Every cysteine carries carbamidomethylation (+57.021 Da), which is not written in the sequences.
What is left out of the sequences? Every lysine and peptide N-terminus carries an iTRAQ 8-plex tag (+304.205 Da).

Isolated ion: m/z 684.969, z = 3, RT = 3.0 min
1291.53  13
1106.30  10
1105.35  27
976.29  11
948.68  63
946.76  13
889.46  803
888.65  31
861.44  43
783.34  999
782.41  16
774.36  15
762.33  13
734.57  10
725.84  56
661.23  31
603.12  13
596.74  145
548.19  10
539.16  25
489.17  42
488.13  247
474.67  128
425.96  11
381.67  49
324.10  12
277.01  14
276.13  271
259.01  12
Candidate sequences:
- ARDDADEDEEDPDTR (confident)
Mods: only the fixed ones
Molecular formula: C73[13C]7H125N24[15N]O38
Cleavages seen: 8 of 14
Observed mass: 2051.885 Da
Residues whose order the peaks leave open: A1-D4, A5-D6, P12-D13, T14-R15
Annotated peaks: 276.13 (y2), 381.67 (b4^2+), 474.67 (b6^2+), 488.13 (y4), 489.17 (y4 iso1), 539.16 (b7^2+), 596.74 (b8^2+), 661.23 (b9^2+), 725.84 (b10^2+), 762.33 (b4), 783.34 (b11^2+), 861.44 (y7), 889.46 (b13^2+), 948.68 (b6), 976.29 (y8), 1105.35 (y9), 1106.30 (y9 iso1), 1291.53 (y11)

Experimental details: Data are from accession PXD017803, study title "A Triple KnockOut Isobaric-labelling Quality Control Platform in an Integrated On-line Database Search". Sample organism: Saccharomyces cerevisiae. Protein cleavage by trypsin. The fragmentation method was CID. MS2 resolution: low (0.5 m/z tolerance).